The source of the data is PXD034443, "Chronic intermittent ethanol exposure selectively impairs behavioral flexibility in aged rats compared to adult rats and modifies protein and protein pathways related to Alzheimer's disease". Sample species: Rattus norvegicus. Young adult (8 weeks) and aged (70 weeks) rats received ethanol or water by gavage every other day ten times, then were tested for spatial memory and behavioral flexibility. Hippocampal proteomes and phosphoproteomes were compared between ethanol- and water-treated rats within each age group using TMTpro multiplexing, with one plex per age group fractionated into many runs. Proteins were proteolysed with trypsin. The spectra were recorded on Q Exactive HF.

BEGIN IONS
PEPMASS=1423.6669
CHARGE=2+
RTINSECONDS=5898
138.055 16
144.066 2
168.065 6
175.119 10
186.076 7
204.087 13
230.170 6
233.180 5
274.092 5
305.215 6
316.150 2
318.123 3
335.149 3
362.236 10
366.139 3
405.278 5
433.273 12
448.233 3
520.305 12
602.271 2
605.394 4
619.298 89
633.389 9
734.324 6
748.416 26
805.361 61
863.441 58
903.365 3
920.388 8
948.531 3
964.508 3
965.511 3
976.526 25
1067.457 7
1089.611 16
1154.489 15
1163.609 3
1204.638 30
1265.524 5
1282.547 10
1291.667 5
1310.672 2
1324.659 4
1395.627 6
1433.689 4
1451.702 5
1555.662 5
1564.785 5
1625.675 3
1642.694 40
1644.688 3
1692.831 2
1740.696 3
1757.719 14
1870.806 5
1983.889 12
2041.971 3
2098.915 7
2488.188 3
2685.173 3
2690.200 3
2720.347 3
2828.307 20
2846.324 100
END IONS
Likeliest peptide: (tmtpro)-GASLDDLIDSC(cam)IQSFDADGNLC(cam)R
Probability: 99%
Runners-up: none in contention
PTMs: a TMTpro tag on the N-terminus, carbamidomethylation on C11 and carbamidomethylation on C22; Error: +0.3 ppm; Explained intensity: 85%
Fragment annotation: 2846.32 prec, 619.30 y5, 805.36 y7, 863.44 b6, 1642.69 y14, 1204.64 b9, 748.42 b5, 976.53 b7, 1089.61 b8, 1154.49 y10, 1757.72 y15, 433.27 b2, 1983.89 y17, 520.31 b3, 362.24 b1, 1282.55 y11, 175.12 y1, 633.39 b4, 920.39 y8, 2098.92 y18, 1067.46 y9, 1395.63 y12, 734.32 y6, 305.22 whole tag, 1555.66 y13, 1870.81 y16, 1451.70 b11, 1265.52 y11-NH3, 405.28 a2, 1564.79 b12, 1291.67 b10, 605.39 a4, 1433.69 b11-H2O, 335.15 y2, 2041.97 b16, 318.12 y2-NH3, 948.53 a7, 1625.68 y14-NH3, 448.23 y3, 903.37 y8-NH3, 1740.70 y15-NH3, 316.15 int(SLD), 602.27 y5-NH3, 1692.83 b13